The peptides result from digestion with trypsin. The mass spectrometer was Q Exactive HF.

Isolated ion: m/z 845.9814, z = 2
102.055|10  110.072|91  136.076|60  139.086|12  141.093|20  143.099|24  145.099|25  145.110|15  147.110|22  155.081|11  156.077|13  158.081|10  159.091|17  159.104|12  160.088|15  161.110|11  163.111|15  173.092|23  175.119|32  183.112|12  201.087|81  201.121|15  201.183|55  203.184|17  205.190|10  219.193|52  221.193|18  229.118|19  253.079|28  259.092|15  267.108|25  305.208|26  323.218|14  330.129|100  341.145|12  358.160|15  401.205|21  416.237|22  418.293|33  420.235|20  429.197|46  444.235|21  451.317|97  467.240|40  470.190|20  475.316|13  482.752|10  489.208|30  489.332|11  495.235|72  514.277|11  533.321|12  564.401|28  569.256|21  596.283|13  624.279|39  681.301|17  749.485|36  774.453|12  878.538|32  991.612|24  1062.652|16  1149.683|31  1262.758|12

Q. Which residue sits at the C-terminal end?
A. That is lysine (K).

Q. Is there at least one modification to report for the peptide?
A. Yes - an iTRAQ 8-plex tag on K13.

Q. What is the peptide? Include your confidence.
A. AEEVISAIEGQIK[iTRAQ8plex]
How sure: secure, 99%

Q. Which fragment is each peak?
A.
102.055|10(immonium E)  110.072|91(n/a)  136.076|60(n/a)  139.086|12(n/a)  141.093|20(n/a)  143.099|24(n/a)  145.099|25(n/a)  145.110|15(n/a)  147.110|22(n/a)  155.081|11(n/a)  156.077|13(n/a)  158.081|10(n/a)  159.091|17(n/a)  159.104|12(n/a)  160.088|15(n/a)  161.110|11(n/a)  163.111|15(n/a)  173.092|23(a2)  175.119|32(n/a)  183.112|12(n/a)  201.087|81(b2)  201.121|15(n/a)  201.183|55(n/a)  203.184|17(n/a)  205.190|10(n/a)  219.193|52(n/a)  221.193|18(n/a)  229.118|19(n/a)  253.079|28(n/a)  259.092|15(n/a)  267.108|25(n/a)  305.208|26(n/a)  323.218|14(n/a)  330.129|100(b3)  341.145|12(n/a)  358.160|15(int EEV)  401.205|21(a4)  416.237|22(n/a)  418.293|33(n/a)  420.235|20(n/a)  429.197|46(b4)  444.235|21(n/a)  451.317|97(y1)  467.240|40(n/a)  470.190|20(n/a)  475.316|13(n/a)  482.752|10(n/a)  489.208|30(n/a)  489.332|11(n/a)  495.235|72(n/a)  514.277|11(n/a)  533.321|12(n/a)  564.401|28(y2)  569.256|21(n/a)  596.283|13(n/a)  624.279|39(n/a)  681.301|17(n/a)  749.485|36(y4)  774.453|12(n/a)  878.538|32(y5)  991.612|24(y6)  1062.652|16(y7)  1149.683|31(y8)  1262.758|12(y9)

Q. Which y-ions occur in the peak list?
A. y1, y2, y4, y5, y6, y7, y8 and y9.

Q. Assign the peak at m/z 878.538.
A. The peak at m/z 878.538 belongs to y5, i.e. the last 5 residues (EGQIK), charge 1+.

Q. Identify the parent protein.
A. transketolase (C7M84_021151, A0A423SA92), residues 269 to 281.